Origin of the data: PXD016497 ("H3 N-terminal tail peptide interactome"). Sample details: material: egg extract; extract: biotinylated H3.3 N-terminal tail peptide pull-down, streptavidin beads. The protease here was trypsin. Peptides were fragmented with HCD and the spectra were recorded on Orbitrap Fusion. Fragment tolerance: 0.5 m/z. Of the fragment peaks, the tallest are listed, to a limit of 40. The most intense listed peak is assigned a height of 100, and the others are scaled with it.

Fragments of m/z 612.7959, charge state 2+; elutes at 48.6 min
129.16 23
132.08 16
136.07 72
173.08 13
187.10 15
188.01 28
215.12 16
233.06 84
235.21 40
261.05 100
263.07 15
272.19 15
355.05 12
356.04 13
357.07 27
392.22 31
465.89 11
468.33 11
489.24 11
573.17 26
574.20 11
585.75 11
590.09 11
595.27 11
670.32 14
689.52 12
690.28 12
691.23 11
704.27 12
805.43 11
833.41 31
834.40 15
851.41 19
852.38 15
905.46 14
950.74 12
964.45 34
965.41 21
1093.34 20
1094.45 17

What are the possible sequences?
MELSKDEPYL - 99%

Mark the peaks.
132.08: y1
136.07: imm(Y)
233.06: a2
261.05: b2
356.04: b3-H2O
392.22: y3
465.89: b8²⁺
704.27: b6
833.41: b7
851.41: y7
964.45: y8
965.41: y8 iso1
1093.34: b9 or y9